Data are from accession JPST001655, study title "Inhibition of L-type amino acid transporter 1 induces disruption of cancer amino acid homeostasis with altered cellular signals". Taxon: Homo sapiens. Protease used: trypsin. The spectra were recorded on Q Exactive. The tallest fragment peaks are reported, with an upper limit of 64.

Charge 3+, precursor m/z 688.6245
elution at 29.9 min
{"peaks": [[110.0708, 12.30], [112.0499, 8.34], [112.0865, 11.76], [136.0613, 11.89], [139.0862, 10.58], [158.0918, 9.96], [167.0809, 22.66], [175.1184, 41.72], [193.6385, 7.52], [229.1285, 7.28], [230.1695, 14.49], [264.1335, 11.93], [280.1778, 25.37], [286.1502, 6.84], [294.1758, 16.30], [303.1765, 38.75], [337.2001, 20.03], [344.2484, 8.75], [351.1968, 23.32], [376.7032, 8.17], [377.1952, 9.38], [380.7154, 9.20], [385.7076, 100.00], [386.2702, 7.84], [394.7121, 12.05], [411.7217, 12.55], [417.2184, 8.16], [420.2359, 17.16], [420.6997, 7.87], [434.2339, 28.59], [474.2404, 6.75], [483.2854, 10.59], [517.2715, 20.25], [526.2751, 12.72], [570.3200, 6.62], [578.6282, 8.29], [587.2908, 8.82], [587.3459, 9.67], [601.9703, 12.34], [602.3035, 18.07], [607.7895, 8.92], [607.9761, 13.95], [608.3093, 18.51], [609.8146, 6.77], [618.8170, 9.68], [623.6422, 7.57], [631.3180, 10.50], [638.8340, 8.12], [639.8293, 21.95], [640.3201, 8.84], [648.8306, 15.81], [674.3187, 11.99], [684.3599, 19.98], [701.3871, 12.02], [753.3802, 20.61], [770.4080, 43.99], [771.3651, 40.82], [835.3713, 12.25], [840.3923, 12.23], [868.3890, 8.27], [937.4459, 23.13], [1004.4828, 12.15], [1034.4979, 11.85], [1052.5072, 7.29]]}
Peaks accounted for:
112.0865,R-NH3 immonium
158.0918,y(1)-NH3
175.1184,y(1)
193.6385,b(1)^2+
230.1695,cleaved tag
286.1502,y(2)-NH3
294.1758,b(3)^2+
303.1765,y(2)
351.1968,b(4)^2+
385.7076,b(5)-H3PO4^2+
386.2702,b(1)
417.2184,y(3)
434.2339,b(6)-H3PO4^2+
483.2854,b(2)-NH3
570.3200,b(3)-NH3
587.2908,y(5)-CH4SO
587.3459,b(3)
674.3187,y(6)-CH4SO
684.3599,b(4)-NH3
701.3871,b(4)
770.4080,b(5)-H3PO4
835.3713,y(7)
840.3923,a(5)
868.3890,b(5)
Match: (+229.16)-RNSNS(+79.97)PPS(+79.97)PSSM(+15.99)NQR (confidence 80%) / (+229.16)-RNSNS(+79.97)PPSPS(+79.97)SM(+15.99)NQR (confidence 10%) / (+229.16)-RNSNS(+79.97)PPSPSS(+79.97)M(+15.99)NQR (confidence 10%)
The site of the modification is ambiguous.
Protein: Interferon regulatory factor 2-binding protein 2 (IRF2BP2, Q7Z5L9) | Protein's organism: Homo sapiens